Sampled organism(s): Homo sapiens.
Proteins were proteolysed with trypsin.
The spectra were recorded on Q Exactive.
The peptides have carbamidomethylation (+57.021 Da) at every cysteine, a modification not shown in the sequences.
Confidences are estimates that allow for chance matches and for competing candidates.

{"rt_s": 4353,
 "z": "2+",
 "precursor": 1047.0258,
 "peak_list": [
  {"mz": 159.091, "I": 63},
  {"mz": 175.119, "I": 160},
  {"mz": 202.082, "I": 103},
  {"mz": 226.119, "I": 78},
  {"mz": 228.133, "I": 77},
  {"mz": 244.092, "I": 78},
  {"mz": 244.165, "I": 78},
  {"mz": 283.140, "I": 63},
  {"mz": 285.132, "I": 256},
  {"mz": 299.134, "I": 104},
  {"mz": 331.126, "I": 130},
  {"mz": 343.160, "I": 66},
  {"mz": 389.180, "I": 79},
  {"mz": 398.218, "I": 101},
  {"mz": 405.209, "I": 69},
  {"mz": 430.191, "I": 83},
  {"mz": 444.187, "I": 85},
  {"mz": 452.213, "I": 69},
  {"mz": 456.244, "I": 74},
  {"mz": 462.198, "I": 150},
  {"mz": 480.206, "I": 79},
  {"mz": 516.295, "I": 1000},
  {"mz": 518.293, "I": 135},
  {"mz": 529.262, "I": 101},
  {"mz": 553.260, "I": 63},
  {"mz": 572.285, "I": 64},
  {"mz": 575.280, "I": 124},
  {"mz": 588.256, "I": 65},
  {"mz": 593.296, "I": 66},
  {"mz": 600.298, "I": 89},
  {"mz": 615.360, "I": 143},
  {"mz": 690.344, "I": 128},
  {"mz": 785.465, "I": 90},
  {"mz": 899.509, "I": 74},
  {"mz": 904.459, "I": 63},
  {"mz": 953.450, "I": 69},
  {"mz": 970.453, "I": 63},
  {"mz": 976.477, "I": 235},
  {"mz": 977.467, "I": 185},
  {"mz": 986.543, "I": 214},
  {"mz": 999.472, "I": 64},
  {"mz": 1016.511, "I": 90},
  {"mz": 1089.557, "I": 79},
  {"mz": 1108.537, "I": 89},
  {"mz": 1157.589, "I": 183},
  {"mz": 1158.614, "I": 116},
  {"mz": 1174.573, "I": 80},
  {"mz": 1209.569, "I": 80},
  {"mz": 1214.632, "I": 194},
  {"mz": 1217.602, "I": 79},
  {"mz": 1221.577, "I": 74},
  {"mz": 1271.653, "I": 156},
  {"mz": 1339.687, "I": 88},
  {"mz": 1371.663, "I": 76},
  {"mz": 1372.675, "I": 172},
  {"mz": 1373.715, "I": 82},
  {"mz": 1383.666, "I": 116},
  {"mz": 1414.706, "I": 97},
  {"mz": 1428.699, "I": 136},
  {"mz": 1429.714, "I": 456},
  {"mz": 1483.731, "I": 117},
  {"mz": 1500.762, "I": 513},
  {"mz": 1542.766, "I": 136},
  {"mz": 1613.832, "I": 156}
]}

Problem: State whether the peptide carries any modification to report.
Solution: No.

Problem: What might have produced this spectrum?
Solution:
#1 ATGSYIAGTNGNSNGLVPMLR (0.99)

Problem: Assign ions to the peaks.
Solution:
175.119 → y_1
202.082 → internal-NS
299.134 → b_4-H2O
405.209 → internal-YIAG
452.213 → a_5
462.198 → b_5-H2O
480.206 → b_5
516.295 → y_4
575.280 → b_6-H2O
593.296 → b_6
615.360 → y_5
785.465 → y_7
899.509 → y_8
986.543 → y_9
1157.589 → y_11
1271.653 → y_12
1372.675 → y_13
1429.714 → y_14
1483.731 → y_15-NH3
1500.762 → y_15
1613.832 → y_16